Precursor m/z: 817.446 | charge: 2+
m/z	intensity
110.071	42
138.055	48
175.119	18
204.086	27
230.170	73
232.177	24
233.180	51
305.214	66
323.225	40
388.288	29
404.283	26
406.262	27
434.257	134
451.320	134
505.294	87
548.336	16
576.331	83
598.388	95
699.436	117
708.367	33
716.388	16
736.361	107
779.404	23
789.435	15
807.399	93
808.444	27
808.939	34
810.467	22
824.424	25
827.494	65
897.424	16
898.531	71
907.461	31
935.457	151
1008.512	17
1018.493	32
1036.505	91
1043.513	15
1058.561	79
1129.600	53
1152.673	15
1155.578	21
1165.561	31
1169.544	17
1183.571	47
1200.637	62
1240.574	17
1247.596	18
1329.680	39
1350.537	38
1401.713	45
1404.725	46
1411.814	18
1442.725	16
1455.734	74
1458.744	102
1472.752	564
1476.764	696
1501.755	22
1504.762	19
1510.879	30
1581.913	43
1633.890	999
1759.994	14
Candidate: (+304.21)-EAAC(+57.02)AQTFK(+304.21) (very strong)
Elemental formula: C59[13C]14H118N14[15N]4O21S | Explained intensity: 55% | Cleavages seen: 8 of 8 | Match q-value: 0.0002 | Measured neutral mass: 1632.877 Da | Order taken from the database: none
Peaks accounted for:
| m/z | ion |
|---|---|
| 305.214 | intact tag |
| 406.262 | a1 |
| 434.257 | b1 |
| 451.320 | y1 |
| 505.294 | b2 |
| 548.336 | a3 |
| 576.331 | b3 |
| 598.388 | y2 |
| 699.436 | y3 |
| 708.367 | a4 |
| 736.361 | b4 |
| 779.404 | a5 |
| 807.399 | b5 |
| 808.444 | precursor-H2O++ |
| 808.939 | precursor-NH3++ |
| 810.467 | y4-NH3 |
| 827.494 | y4 |
| 898.531 | y5 |
| 907.461 | a6 |
| 935.457 | b6 |
| 1008.512 | a7 |
| 1018.493 | b7-H2O |
| 1036.505 | b7 |
| 1058.561 | y6 |
| 1129.600 | y7 |
| 1155.578 | a8 |
| 1165.561 | b8-H2O |
| 1183.571 | b8 |
| 1200.637 | y8 |
| 1633.890 | precursor |

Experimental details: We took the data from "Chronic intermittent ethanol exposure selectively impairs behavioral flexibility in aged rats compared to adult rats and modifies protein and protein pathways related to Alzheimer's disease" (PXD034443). The specimen is from Rattus norvegicus. The sample: material: hippocampus; time: aged (70 weeks old at start); tmt mix: ethanol gavage and water gavage rats; fraction: 1. The digestion used trypsin. Note that the instrument was Q Exactive HF.